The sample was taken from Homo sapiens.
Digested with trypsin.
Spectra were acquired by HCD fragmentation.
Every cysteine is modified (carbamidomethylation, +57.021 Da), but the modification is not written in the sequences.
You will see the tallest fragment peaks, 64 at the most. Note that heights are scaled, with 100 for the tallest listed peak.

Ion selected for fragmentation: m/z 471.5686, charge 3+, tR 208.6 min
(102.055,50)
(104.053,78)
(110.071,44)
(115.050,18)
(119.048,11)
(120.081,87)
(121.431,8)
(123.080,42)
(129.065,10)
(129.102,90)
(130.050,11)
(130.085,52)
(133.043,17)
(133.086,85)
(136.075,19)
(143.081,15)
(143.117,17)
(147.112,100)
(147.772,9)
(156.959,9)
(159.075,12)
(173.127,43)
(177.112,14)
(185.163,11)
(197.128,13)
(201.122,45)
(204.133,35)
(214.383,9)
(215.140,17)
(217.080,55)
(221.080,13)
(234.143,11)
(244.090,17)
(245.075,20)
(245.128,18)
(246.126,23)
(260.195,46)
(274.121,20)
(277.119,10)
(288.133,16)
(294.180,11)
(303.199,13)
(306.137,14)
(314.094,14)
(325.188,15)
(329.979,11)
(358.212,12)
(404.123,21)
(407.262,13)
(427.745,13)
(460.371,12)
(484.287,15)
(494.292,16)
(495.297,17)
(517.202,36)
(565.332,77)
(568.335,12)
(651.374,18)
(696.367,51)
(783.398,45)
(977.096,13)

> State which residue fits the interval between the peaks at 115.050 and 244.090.
For a gap of 129.040, the match is glutamate (E), with residue mass 129.043.

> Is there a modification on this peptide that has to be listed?
No, there is none to report.

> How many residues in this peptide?
Its length is 13 residues.

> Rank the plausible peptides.
GGELCLSMASFLK
Estimated confidence: 99%

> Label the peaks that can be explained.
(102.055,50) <E immonium>
(104.053,78) <M immonium>
(110.071,44) <?>
(115.050,18) <b2>
(119.048,11) <?>
(120.081,87) <F immonium>
(121.431,8) <?>
(123.080,42) <?>
(129.065,10) <?>
(129.102,90) <y1-H2O>
(130.050,11) <?>
(130.085,52) <y1-NH3>
(133.043,17) <C(cam) immonium>
(133.086,85) <?>
(136.075,19) <?>
(143.081,15) <?>
(143.117,17) <?>
(147.112,100) <y1>
(147.772,9) <?>
(156.959,9) <?>
(159.075,12) <internal AS>
(173.127,43) <internal LS-CO>
(177.112,14) <?>
(185.163,11) <?>
(197.128,13) <?>
(201.122,45) <internal LS>
(204.133,35) <y3²⁺>
(214.383,9) <?>
(215.140,17) <?>
(217.080,55) <?>
(221.080,13) <?>
(234.143,11) <?>
(244.090,17) <b3>
(245.075,20) <?>
(245.128,18) <?>
(246.126,23) <internal LC-CO>
(260.195,46) <y2>
(274.121,20) <internal LC>
(277.119,10) <?>
(288.133,16) <?>
(294.180,11) <?>
(303.199,13) <?>
(306.137,14) <?>
(314.094,14) <?>
(325.188,15) <?>
(329.979,11) <?>
(358.212,12) <?>
(404.123,21) <?>
(407.262,13) <y3>
(427.745,13) <?>
(460.371,12) <?>
(484.287,15) <?>
(494.292,16) <y4>
(495.297,17) <?>
(517.202,36) <b5>
(565.332,77) <y5>
(568.335,12) <?>
(651.374,18) <?>
(696.367,51) <y6>
(783.398,45) <y7>
(977.096,13) <?>

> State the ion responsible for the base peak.
What appears at m/z 147.112 is y1, namely the last residue (K), charge 1+.